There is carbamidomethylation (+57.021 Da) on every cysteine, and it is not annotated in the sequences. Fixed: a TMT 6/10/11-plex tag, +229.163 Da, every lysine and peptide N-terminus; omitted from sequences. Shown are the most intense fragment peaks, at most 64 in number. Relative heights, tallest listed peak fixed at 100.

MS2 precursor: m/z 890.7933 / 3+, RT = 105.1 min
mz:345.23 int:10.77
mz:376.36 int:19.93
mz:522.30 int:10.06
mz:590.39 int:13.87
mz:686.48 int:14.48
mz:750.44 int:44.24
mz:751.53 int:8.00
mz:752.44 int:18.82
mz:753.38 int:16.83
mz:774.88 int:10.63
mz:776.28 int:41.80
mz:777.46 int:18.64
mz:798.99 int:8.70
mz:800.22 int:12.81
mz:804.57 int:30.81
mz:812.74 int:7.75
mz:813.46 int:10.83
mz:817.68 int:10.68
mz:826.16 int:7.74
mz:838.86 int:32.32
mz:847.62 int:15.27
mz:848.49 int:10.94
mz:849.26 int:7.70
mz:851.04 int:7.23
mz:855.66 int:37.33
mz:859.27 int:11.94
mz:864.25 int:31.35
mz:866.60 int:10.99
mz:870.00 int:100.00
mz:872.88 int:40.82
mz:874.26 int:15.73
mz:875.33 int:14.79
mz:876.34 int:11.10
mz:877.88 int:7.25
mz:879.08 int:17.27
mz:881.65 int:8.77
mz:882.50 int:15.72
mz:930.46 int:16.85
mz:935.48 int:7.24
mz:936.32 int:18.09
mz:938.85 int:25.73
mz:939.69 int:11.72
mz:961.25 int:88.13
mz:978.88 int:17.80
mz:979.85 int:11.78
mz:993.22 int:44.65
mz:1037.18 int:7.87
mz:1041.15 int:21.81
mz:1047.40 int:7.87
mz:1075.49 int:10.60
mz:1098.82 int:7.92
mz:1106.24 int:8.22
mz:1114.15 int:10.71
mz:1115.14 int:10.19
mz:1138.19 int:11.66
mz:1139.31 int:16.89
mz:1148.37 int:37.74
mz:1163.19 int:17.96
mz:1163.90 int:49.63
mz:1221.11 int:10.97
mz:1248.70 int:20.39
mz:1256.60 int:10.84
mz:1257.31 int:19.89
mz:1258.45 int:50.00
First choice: YEIDTGEETKFVNPEDVAR - 99%
Mods: only the fixed ones; Chemical formula: C112[13C]8H186N26[15N]2O40; Monoisotopic mass: 2669.3590 Da; Precursor mass error: -0.4 ppm; Explained intensity: 28%; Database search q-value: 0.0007; Taxon: Homo sapiens
Identified fragments:
345.23,y3
522.30,b2
686.48,y6
750.44,b4
751.53,b4 isotope
800.22,y7
812.74,b10 2+
817.68,y12 2+
936.32,b12 2+
961.25,y15 2+
993.22,b13 2+
1075.49,y17 2+
1106.24,b15 2+
1163.90,b16 2+
1248.70,b18 2+

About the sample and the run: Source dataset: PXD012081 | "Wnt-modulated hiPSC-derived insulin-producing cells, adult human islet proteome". Origin (species): Homo sapiens. Recorded for this sample: run type: fraction series; material: hiPSC-derived pancreatic endocrine cells and adult pancreatic islets (mixed in TMT pool); extract: basic pH reversed-phase peptide fraction. Proteolysis was carried out with trypsin. The mass spectrometer used was Orbitrap Fusion, with CID as the fragmentation method. MS2 resolution: low (0.5 m/z tolerance).